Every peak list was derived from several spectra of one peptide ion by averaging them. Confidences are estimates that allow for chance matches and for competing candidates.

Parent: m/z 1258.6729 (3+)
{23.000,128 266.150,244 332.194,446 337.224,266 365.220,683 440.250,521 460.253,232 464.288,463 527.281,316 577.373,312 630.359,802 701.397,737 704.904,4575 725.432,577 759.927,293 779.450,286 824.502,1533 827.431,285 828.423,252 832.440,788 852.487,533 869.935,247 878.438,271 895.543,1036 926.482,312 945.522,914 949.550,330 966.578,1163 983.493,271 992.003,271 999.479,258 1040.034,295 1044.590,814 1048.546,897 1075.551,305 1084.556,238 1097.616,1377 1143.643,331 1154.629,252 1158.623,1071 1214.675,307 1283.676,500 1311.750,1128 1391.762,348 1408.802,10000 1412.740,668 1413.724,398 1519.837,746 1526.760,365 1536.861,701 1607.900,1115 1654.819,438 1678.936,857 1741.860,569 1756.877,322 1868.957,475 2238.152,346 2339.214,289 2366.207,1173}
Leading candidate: IVRNELVAAMGEENQTLNLAAQPPAVVLMAGLQGAGK
Estimated confidence: 99%
Modified residues: none
Calculated monoisotopic mass: 3772.9968 Da
Share of listed intensity explained: 86%
From protein: Signal recognition particle protein (ffh, P0AGD7)
Location: 77-113
Taxon: Escherichia coli
Residues the ladder does not order: I1-L6, P24-V26, G31-L32, G34-K37
Interpreted peaks: 332.19 y4; 460.25 y5; 630.36 y7; 701.40 y8; 832.44 y9; 945.52 y10; 1044.59 y11; 1311.75 y14; 1408.80 y15; 704.90 y15(2+); 1536.86 y16; 1607.90 y17; 1678.94 y18; 725.43 b6; 824.50 b7; 895.54 b8; 966.58 b9; 1097.62 b10; 1154.63 b11; 1283.68 b12; 1412.74 b13; 1526.76 b14; 1654.82 b15; 878.44 b16(2+); 1868.96 b17; 992.00 b18(2+); 1048.55 b19(2+); 2238.15 b21; 2366.21 b22; 1391.76 y15-NH3; 1519.84 y16-NH3; 949.55 b9-NH3; 869.94 b16-NH3(2+); 983.49 b18-NH3(2+); 1040.03 b19-NH3(2+); 1075.55 b20-NH3(2+); 266.15 internal PPA; 365.22 internal PPAV; 464.29 internal PPAVV; 577.37 internal PPAVVL; 1413.72 b13 13C

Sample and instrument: The sample was prepared from Escherichia coli. Note that fragmentation was by HCD.